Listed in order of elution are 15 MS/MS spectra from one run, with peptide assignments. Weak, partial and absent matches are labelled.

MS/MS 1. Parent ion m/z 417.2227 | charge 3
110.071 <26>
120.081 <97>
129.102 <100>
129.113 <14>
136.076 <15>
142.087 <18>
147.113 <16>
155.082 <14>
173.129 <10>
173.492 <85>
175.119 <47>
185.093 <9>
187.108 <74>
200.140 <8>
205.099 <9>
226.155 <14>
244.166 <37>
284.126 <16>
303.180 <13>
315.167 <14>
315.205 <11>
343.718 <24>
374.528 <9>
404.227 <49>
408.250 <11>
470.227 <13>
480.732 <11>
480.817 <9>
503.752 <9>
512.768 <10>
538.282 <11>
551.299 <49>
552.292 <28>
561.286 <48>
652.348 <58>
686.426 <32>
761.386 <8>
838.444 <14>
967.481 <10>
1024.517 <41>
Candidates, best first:
1. KPGEK[+58.0055]TFTQR [more likely than not]
Fragment matches:
110.071 <26> "none"
120.081 <97> "imm(F)"
129.102 <100> "none"
129.113 <14> "imm(R)"
136.076 <15> "none"
142.087 <18> "none"
147.113 <16> "none"
155.082 <14> "int. PG"
173.129 <10> "none"
173.492 <85> "none"
175.119 <47> "y1"
185.093 <9> "none"
187.108 <74> "none"
200.140 <8> "none"
205.099 <9> "none"
226.155 <14> "b2"
244.166 <37> "none"
284.126 <16> "int. PGE"
303.180 <13> "y2"
315.167 <14> "none"
315.205 <11> "none"
343.718 <24> "none"
374.528 <9> "y9^3"
404.227 <49> "y3"
408.250 <11> "none"
470.227 <13> "int. PGEK[+58.0055]"
480.732 <11> "none"
480.817 <9> "none"
503.752 <9> "y8-18^2"
512.768 <10> "y8^2"
538.282 <11> "b9^2"
551.299 <49> "y4"
552.292 <28> "y9-18^2"
561.286 <48> "y9^2"
652.348 <58> "y5"
686.426 <32> "none"
761.386 <8> "none"
838.444 <14> "y6"
967.481 <10> "y7"
1024.517 <41> "y8"

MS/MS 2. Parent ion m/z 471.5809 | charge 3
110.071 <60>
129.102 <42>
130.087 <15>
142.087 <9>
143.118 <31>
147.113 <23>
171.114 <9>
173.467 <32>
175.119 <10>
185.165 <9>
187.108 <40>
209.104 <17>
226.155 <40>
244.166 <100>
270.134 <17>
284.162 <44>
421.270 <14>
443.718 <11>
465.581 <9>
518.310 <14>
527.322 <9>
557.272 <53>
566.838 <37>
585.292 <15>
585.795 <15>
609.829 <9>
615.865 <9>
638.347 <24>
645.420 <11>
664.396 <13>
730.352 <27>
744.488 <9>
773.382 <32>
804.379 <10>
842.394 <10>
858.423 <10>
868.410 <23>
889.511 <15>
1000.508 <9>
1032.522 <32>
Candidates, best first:
1. HGFREGTTPK[+58.0055]PK [about even]
Fragment matches:
110.071 <60> "imm(H)"
129.102 <42> "y1-18"
130.087 <15> "y1-17"
142.087 <9> "none"
143.118 <31> "none"
147.113 <23> "y1"
171.114 <9> "none"
173.467 <32> "none"
175.119 <10> "none"
185.165 <9> "none"
187.108 <40> "none"
209.104 <17> "none"
226.155 <40> "y2-18"
244.166 <100> "y2"
270.134 <17> "none"
284.162 <44> "none"
421.270 <14> "none"
443.718 <11> "b8^2"
465.581 <9> "p-18^3"
518.310 <14> "none"
527.322 <9> "y4"
557.272 <53> "none"
566.838 <37> "none"
585.292 <15> "b10^2"
585.795 <15> "b10^2 M+1"
609.829 <9> "y10^2"
615.865 <9> "none"
638.347 <24> "y11^2"
645.420 <11> "none"
664.396 <13> "none"
730.352 <27> "none"
744.488 <9> "none"
773.382 <32> "none"
804.379 <10> "none"
842.394 <10> "none"
858.423 <10> "none"
868.410 <23> "b8-18"
889.511 <15> "none"
1000.508 <9> "none"
1032.522 <32> "none"

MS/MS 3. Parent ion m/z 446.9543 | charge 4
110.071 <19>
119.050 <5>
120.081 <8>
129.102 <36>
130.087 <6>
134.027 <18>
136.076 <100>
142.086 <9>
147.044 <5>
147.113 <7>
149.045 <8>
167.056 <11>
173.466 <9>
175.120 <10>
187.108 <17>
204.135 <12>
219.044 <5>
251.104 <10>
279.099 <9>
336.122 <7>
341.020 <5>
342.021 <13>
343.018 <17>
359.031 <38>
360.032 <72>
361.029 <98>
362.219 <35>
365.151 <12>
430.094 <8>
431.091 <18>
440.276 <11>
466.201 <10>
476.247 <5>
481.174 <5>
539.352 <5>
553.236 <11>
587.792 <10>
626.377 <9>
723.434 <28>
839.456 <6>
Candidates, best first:
1. C[+58.0055]GSKAYHLQK[+58.0055]STC[+58.0055]GK [less likely]
2. C[+58.0055]GSK[+58.0055]AYHLQKSTC[+58.0055]GK [less likely]
Localization is not certain.
Fragment matches, assuming the first:
110.071 <19> "imm(H)"
119.050 <5> "none"
120.081 <8> "none"
129.102 <36> "y1-18"
130.087 <6> "y1-17"
134.027 <18> "a1"
136.076 <100> "imm(Y)"
142.086 <9> "none"
147.044 <5> "none"
147.113 <7> "y1"
149.045 <8> "none"
167.056 <11> "none"
173.466 <9> "none"
175.120 <10> "none"
187.108 <17> "y2-17"
204.135 <12> "y2"
219.044 <5> "b2"
251.104 <10> "none"
279.099 <9> "none"
336.122 <7> "none"
341.020 <5> "none"
342.021 <13> "none"
343.018 <17> "none"
359.031 <38> "none"
360.032 <72> "none"
361.029 <98> "none"
362.219 <35> "none"
365.151 <12> "y3"
430.094 <8> "none"
431.091 <18> "none"
440.276 <11> "none"
466.201 <10> "y4"
476.247 <5> "none"
481.174 <5> "none"
539.352 <5> "none"
553.236 <11> "y5"
587.792 <10> "none"
626.377 <9> "none"
723.434 <28> "none"
839.456 <6> "none"

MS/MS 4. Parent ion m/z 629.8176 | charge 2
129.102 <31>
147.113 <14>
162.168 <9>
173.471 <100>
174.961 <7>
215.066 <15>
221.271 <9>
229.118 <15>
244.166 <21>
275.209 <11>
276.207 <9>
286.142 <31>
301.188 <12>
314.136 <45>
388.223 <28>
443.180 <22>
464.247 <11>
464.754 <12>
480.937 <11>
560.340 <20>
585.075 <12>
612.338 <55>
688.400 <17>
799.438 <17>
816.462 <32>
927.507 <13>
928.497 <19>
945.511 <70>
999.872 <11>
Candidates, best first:
1. [+27.9949]-DAVEQQGEVKK [highly likely]
Fragment matches:
129.102 <31> "y1-18"
147.113 <14> "y1"
162.168 <9> "none"
173.471 <100> "none"
174.961 <7> "none"
215.066 <15> "b2"
221.271 <9> "none"
229.118 <15> "int. VE"
244.166 <21> "none"
275.209 <11> "y2"
276.207 <9> "none"
286.142 <31> "a3"
301.188 <12> "none"
314.136 <45> "b3"
388.223 <28> "none"
443.180 <22> "b4"
464.247 <11> "y8-18^2"
464.754 <12> "none"
480.937 <11> "none"
560.340 <20> "y5"
585.075 <12> "none"
612.338 <55> "none"
688.400 <17> "y6"
799.438 <17> "y7-17"
816.462 <32> "y7"
927.507 <13> "none"
928.497 <19> "none"
945.511 <70> "y8"
999.872 <11> "none"

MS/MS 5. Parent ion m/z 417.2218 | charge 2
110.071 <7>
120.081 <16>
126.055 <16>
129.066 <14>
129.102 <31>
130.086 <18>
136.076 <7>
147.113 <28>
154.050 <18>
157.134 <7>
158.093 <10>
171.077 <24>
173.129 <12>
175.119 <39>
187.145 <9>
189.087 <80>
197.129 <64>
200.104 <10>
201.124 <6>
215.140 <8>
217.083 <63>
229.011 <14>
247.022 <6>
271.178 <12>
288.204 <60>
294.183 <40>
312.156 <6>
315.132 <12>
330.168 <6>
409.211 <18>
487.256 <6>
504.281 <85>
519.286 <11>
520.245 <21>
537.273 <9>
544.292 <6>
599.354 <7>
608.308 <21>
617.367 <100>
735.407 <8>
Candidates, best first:
1. SEISELR [about even]
2. SEITDLR [less likely]
Another sequence also explains some of the peaks.
Fragment matches, assuming the first:
110.071 <7> "none"
120.081 <16> "none"
126.055 <16> "none"
129.066 <14> "none"
129.102 <31> "none"
130.086 <18> "none"
136.076 <7> "none"
147.113 <28> "none"
154.050 <18> "none"
157.134 <7> "none"
158.093 <10> "y1-17"
171.077 <24> "none"
173.129 <12> "int. IS-28"
175.119 <39> "y1"
187.145 <9> "none"
189.087 <80> "a2"
197.129 <64> "none"
200.104 <10> "none"
201.124 <6> "int. IS"
215.140 <8> "none"
217.083 <63> "b2"
229.011 <14> "none"
247.022 <6> "none"
271.178 <12> "y2-17"
288.204 <60> "y2"
294.183 <40> "none"
312.156 <6> "b3-18"
315.132 <12> "none"
330.168 <6> "b3"
409.211 <18> "none"
487.256 <6> "y4-17"
504.281 <85> "y4"
519.286 <11> "none"
520.245 <21> "none"
537.273 <9> "none"
544.292 <6> "none"
599.354 <7> "y5-18"
608.308 <21> "none"
617.367 <100> "y5"
735.407 <8> "none"

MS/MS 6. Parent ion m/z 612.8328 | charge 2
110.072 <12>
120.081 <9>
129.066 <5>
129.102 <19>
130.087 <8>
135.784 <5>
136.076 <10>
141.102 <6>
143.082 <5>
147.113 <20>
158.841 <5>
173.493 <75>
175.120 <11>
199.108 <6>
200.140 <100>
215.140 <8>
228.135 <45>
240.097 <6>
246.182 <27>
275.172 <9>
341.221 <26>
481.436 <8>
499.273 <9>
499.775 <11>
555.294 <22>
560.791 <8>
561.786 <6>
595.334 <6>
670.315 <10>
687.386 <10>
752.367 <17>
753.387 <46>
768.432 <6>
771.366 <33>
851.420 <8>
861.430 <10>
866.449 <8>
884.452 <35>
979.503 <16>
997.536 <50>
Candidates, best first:
1. NILLTDHGDVK [almost certain]
Fragment matches:
110.072 <12> "imm(H)"
120.081 <9> "none"
129.066 <5> "none"
129.102 <19> "y1-18"
130.087 <8> "y1-17"
135.784 <5> "none"
136.076 <10> "none"
141.102 <6> "none"
143.082 <5> "none"
147.113 <20> "y1"
158.841 <5> "none"
173.493 <75> "none"
175.120 <11> "none"
199.108 <6> "none"
200.140 <100> "a2"
215.140 <8> "int. LT"
228.135 <45> "b2"
240.097 <6> "none"
246.182 <27> "y2"
275.172 <9> "none"
341.221 <26> "b3"
481.436 <8> "none"
499.273 <9> "y9^2"
499.775 <11> "y9^2 M+1"
555.294 <22> "y5"
560.791 <8> "none"
561.786 <6> "none"
595.334 <6> "none"
670.315 <10> "y6"
687.386 <10> "none"
752.367 <17> "none"
753.387 <46> "none"
768.432 <6> "none"
771.366 <33> "y7"
851.420 <8> "none"
861.430 <10> "none"
866.449 <8> "y8-18"
884.452 <35> "y8"
979.503 <16> "none"
997.536 <50> "y9"

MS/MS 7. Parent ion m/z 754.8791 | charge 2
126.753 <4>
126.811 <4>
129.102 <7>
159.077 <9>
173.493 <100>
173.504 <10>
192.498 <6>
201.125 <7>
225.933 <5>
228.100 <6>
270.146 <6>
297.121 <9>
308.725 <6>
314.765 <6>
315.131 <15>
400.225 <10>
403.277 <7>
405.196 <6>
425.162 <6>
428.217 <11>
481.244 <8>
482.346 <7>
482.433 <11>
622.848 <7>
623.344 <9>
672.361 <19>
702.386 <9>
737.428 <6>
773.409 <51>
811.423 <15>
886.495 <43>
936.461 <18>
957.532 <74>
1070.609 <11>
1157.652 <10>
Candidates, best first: unknown

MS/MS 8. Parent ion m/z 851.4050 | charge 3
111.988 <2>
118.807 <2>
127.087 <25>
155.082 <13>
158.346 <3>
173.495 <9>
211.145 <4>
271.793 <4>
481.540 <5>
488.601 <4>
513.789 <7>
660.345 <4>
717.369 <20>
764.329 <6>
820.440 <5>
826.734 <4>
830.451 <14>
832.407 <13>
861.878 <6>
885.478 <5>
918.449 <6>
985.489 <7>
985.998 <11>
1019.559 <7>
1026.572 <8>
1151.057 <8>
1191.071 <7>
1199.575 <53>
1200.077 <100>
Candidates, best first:
1. GPPD[-18.0106]FSSDEEREPTPVLGSGAAAAGR [less likely]
2. GPPDFS[-18.0106]SDEEREPTPVLGSGAAAAGR [less likely]
Localization is not certain.
Fragment matches, assuming the first:
111.988 <2> "none"
118.807 <2> "none"
127.087 <25> "a2"
155.082 <13> "b2"
158.346 <3> "none"
173.495 <9> "none"
211.145 <4> "none"
271.793 <4> "none"
481.540 <5> "none"
488.601 <4> "none"
513.789 <7> "y12^2"
660.345 <4> "y8"
717.369 <20> "y9"
764.329 <6> "none"
820.440 <5> "none"
826.734 <4> "none"
830.451 <14> "y10"
832.407 <13> "y25^3"
861.878 <6> "b16^2"
885.478 <5> "none"
918.449 <6> "none"
985.489 <7> "y20^2"
985.998 <11> "y20^2 M+1"
1019.559 <7> "none"
1026.572 <8> "y12"
1151.057 <8> "y23^2"
1191.071 <7> "y24-17^2"
1199.575 <53> "y24^2"
1200.077 <100> "y24^2 M+1"

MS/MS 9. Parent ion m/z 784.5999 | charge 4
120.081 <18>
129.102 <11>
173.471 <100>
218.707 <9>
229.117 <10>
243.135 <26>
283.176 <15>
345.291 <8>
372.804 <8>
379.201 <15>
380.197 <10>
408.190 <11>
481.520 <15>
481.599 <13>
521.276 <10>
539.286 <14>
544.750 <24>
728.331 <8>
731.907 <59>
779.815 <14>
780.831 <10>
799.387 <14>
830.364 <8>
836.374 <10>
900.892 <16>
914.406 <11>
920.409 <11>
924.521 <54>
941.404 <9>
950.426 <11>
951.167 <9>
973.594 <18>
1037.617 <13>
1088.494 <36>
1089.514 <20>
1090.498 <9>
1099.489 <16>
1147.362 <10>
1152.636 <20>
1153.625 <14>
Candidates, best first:
1. EQHTEDTVKDC[+58.0055]VDIEVFPAGENTEDQK at M+1 [about even]
Fragment matches:
120.081 <18> "imm(F)"
129.102 <11> "y1-18"
173.471 <100> "none"
218.707 <9> "none"
229.117 <10> "none"
243.135 <26> "none"
283.176 <15> "none"
345.291 <8> "none"
372.804 <8> "none"
379.201 <15> "none"
380.197 <10> "none"
408.190 <11> "none"
481.520 <15> "none"
481.599 <13> "none"
521.276 <10> "none"
539.286 <14> "none"
544.750 <24> "y10^2"
728.331 <8> "none"
731.907 <59> "none"
779.815 <14> "b13^2"
780.831 <10> "none"
799.387 <14> "none"
830.364 <8> "none"
836.374 <10> "b14^2"
900.892 <16> "b15^2"
914.406 <11> "none"
920.409 <11> "y8"
924.521 <54> "none"
941.404 <9> "b16-18^2"
950.426 <11> "b16^2"
951.167 <9> "none"
973.594 <18> "none"
1037.617 <13> "none"
1088.494 <36> "y10"
1089.514 <20> "none"
1090.498 <9> "none"
1099.489 <16> "b19-17^2"
1147.362 <10> "none"
1152.636 <20> "none"
1153.625 <14> "none"

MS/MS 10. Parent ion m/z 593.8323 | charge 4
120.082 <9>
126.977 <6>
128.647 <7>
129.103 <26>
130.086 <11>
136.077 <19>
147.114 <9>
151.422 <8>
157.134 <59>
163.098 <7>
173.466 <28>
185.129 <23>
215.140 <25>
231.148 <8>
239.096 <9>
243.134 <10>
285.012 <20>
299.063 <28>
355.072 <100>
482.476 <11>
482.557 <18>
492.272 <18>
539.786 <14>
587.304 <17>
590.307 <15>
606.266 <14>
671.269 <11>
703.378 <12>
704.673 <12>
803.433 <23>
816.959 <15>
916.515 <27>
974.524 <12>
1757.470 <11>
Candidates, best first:
1. AIELEAIKPTYQVLNVQEK[+58.0055]K [about even]
Fragment matches:
120.082 <9> "none"
126.977 <6> "none"
128.647 <7> "none"
129.103 <26> "y1-18"
130.086 <11> "y1-17"
136.077 <19> "imm(Y)"
147.114 <9> "y1"
151.422 <8> "none"
157.134 <59> "a2"
163.098 <7> "none"
173.466 <28> "none"
185.129 <23> "b2"
215.140 <25> "none"
231.148 <8> "none"
239.096 <9> "none"
243.134 <10> "none"
285.012 <20> "none"
299.063 <28> "none"
355.072 <100> "none"
482.476 <11> "none"
482.557 <18> "none"
492.272 <18> "none"
539.786 <14> "none"
587.304 <17> "none"
590.307 <15> "y4"
606.266 <14> "none"
671.269 <11> "none"
703.378 <12> "none"
704.673 <12> "none"
803.433 <23> "y6"
816.959 <15> "y13^2"
916.515 <27> "y7"
974.524 <12> "none"
1757.470 <11> "none"

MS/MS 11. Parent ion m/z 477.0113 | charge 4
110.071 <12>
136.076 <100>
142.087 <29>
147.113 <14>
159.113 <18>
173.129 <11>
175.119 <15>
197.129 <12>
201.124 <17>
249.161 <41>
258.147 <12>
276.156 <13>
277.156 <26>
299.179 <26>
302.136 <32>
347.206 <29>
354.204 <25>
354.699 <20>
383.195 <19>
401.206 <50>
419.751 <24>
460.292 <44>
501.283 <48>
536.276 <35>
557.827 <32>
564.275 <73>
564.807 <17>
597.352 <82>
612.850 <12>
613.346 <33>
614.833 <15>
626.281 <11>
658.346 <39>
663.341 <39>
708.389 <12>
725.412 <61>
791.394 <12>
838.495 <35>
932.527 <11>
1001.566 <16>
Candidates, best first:
1. K[+58.0055]DVYVQLYLQHLTAR [more likely than not]
Fragment matches:
110.071 <12> "imm(H)"
136.076 <100> "imm(Y)"
142.087 <29> "none"
147.113 <14> "none"
159.113 <18> "a1"
173.129 <11> "none"
175.119 <15> "y1"
197.129 <12> "none"
201.124 <17> "none"
249.161 <41> "int. LY-28"
258.147 <12> "none"
276.156 <13> "none"
277.156 <26> "int. LY"
299.179 <26> "y5^2"
302.136 <32> "b2"
347.206 <29> "y3"
354.204 <25> "y6-18^2"
354.699 <20> "y6-17^2"
383.195 <19> "b3-18"
401.206 <50> "b3"
419.751 <24> "y7^2"
460.292 <44> "y4"
501.283 <48> "y8^2"
536.276 <35> "a4"
557.827 <32> "y9^2"
564.275 <73> "b4"
564.807 <17> "none"
597.352 <82> "y5"
612.850 <12> "y10-18^2"
613.346 <33> "y10-17^2"
614.833 <15> "none"
626.281 <11> "none"
658.346 <39> "none"
663.341 <39> "b5"
708.389 <12> "y6-17"
725.412 <61> "y6"
791.394 <12> "b6"
838.495 <35> "y7"
932.527 <11> "none"
1001.566 <16> "y8"

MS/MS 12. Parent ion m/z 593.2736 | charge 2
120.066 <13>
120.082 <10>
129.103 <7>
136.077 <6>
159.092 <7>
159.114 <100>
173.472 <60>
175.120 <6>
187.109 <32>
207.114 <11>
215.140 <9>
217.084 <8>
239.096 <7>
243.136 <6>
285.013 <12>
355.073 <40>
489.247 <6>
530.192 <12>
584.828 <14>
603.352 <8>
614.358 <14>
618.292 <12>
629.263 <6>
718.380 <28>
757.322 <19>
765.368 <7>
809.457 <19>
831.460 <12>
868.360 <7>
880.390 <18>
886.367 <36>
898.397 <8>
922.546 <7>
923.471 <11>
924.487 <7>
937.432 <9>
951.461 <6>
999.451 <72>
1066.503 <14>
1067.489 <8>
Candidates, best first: unknown

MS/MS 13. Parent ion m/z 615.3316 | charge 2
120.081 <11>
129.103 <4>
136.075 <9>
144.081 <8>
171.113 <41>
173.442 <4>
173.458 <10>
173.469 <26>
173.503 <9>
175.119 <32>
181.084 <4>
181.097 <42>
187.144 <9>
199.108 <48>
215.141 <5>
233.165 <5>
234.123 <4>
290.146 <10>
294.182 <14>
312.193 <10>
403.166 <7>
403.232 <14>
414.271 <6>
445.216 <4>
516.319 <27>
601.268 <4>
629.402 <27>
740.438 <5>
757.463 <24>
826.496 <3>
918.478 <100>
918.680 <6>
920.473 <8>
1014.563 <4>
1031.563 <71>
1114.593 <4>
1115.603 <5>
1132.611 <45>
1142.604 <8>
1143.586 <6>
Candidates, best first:
1. PTIC[+58.0055]QLLIDR [almost certain]
Fragment matches:
120.081 <11> "none"
129.103 <4> "none"
136.075 <9> "none"
144.081 <8> "none"
171.113 <41> "a2"
173.442 <4> "none"
173.458 <10> "none"
173.469 <26> "none"
173.503 <9> "none"
175.119 <32> "y1"
181.084 <4> "none"
181.097 <42> "b2-18"
187.144 <9> "int. TI-28"
199.108 <48> "b2"
215.141 <5> "int. TI"
233.165 <5> "none"
234.123 <4> "none"
290.146 <10> "y2"
294.182 <14> "b3-18"
312.193 <10> "b3"
403.166 <7> "int. IC[+58.0055]Q"
403.232 <14> "y3"
414.271 <6> "none"
445.216 <4> "none"
516.319 <27> "y4"
601.268 <4> "b5"
629.402 <27> "y5"
740.438 <5> "y6-17"
757.463 <24> "y6"
826.496 <3> "none"
918.478 <100> "y7"
918.680 <6> "none"
920.473 <8> "none"
1014.563 <4> "none"
1031.563 <71> "y8"
1114.593 <4> "y9-18"
1115.603 <5> "y9-18 M+1"
1132.611 <45> "y9"
1142.604 <8> "none"
1143.586 <6> "none"

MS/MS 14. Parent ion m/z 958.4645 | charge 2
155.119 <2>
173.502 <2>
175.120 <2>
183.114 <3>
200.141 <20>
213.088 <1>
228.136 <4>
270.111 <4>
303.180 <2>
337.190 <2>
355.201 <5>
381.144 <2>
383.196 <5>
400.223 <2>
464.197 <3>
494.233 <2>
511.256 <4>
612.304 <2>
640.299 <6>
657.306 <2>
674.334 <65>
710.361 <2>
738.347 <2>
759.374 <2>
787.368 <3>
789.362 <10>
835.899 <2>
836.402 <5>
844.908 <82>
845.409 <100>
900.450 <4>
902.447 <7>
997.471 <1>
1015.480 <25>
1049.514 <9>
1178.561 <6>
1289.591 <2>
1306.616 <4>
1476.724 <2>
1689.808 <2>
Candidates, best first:
1. NIPN[+0.9840]GLQEFLDPLC[+58.0055]QR [almost certain]
Fragment matches:
155.119 <2> "none"
173.502 <2> "none"
175.120 <2> "y1"
183.114 <3> "none"
200.141 <20> "a2"
213.088 <1> "int. PN[+0.9840]"
228.136 <4> "b2"
270.111 <4> "int. PN[+0.9840]G"
303.180 <2> "y2"
337.190 <2> "none"
355.201 <5> "none"
381.144 <2> "none"
383.196 <5> "int. IPN[+0.9840]G"
400.223 <2> "none"
464.197 <3> "y3"
494.233 <2> "none"
511.256 <4> "int. PN[+0.9840]GLQ"
612.304 <2> "none"
640.299 <6> "int. PN[+0.9840]GLQE"
657.306 <2> "y5-17"
674.334 <65> "y5"
710.361 <2> "y11^2"
738.347 <2> "none"
759.374 <2> "none"
787.368 <3> "y13-18^2"
789.362 <10> "y6"
835.899 <2> "y14-18^2"
836.402 <5> "y14-17^2"
844.908 <82> "y14^2"
845.409 <100> "y14^2 M+1"
900.450 <4> "none"
902.447 <7> "y7"
997.471 <1> "b9-17"
1015.480 <25> "none"
1049.514 <9> "y8"
1178.561 <6> "y9"
1289.591 <2> "y10-17"
1306.616 <4> "y10"
1476.724 <2> "y12"
1689.808 <2> "none"

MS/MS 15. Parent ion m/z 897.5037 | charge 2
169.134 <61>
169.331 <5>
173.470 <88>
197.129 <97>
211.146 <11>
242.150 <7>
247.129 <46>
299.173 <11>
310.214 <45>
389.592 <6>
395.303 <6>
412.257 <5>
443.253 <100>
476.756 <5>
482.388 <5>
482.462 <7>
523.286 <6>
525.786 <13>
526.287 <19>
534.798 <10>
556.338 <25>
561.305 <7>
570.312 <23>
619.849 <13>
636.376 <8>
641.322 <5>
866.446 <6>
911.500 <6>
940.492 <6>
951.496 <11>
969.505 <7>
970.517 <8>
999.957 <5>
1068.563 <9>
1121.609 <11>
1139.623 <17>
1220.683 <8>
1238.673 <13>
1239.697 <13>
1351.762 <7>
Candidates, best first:
1. QILGQLDGGSVAVLPVID [highly likely]
Fragment matches:
169.134 <61> "none"
169.331 <5> "none"
173.470 <88> "none"
197.129 <97> "none"
211.146 <11> "none"
242.150 <7> "b2"
247.129 <46> "y2"
299.173 <11> "int. LGQ"
310.214 <45> "int. VLP"
389.592 <6> "none"
395.303 <6> "none"
412.257 <5> "b4"
443.253 <100> "y4"
476.756 <5> "none"
482.388 <5> "none"
482.462 <7> "none"
523.286 <6> "b5-17"
525.786 <13> "none"
526.287 <19> "none"
534.798 <10> "none"
556.338 <25> "y5"
561.305 <7> "none"
570.312 <23> "none"
619.849 <13> "none"
636.376 <8> "b6-17"
641.322 <5> "none"
866.446 <6> "none"
911.500 <6> "none"
940.492 <6> "none"
951.496 <11> "b10-18"
969.505 <7> "b10"
970.517 <8> "b10 M+1"
999.957 <5> "none"
1068.563 <9> "b11"
1121.609 <11> "b12-18"
1139.623 <17> "b12"
1220.683 <8> "b13-18"
1238.673 <13> "b13"
1239.697 <13> "none"
1351.762 <7> "b14"

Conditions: Species sampled: Homo sapiens. The sample: material: immortalized podocytes, streptavidin pulldown; treatment: BioID bait Rac1; genotype: wild type. Proteolysis was carried out with trypsin. The instrument used was Orbitrap Fusion.